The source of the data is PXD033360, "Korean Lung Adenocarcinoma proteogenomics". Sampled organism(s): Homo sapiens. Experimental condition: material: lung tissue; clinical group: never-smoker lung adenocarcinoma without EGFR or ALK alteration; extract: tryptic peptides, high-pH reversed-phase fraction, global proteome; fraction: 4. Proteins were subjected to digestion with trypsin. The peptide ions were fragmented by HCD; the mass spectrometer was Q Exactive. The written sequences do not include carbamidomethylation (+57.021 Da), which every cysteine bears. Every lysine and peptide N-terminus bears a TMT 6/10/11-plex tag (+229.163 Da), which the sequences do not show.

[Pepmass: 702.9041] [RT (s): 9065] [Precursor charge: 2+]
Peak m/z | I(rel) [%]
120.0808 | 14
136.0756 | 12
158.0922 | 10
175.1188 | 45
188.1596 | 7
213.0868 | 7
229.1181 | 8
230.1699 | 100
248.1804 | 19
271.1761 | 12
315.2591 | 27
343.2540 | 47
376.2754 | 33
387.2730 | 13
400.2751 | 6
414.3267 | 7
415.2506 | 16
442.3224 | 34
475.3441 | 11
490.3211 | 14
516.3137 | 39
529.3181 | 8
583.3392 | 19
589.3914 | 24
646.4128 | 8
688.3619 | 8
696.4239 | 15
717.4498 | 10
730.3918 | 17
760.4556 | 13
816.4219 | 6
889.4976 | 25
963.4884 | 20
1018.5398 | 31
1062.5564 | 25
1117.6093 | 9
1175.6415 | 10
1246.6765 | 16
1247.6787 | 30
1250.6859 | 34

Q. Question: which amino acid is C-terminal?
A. Arginine (R)

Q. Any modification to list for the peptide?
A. The answer is no.

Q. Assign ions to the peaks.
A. 175.1188 -> y1 | 387.2730 -> y3 | 516.3137 -> y4 | 688.3619 -> y6 | 816.4219 -> y7 | 963.4884 -> y8 | 1062.5564 -> y9 | 343.2540 -> b1 | 442.3224 -> b2 | 589.3914 -> b3 | 717.4498 -> b4 | 889.4976 -> b6 | 1018.5398 -> b7 | 1117.6093 -> b8 | 158.0922 -> y1-NH3 | 271.1761 -> y2-NH3 | 315.2591 -> a1 | 414.3267 -> a2 | 229.1181 -> internal EV | 120.0808 -> F immonium | 230.1699 -> intact tag

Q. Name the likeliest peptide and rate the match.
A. LVFQGDEVLR
Assignment confidence: 99%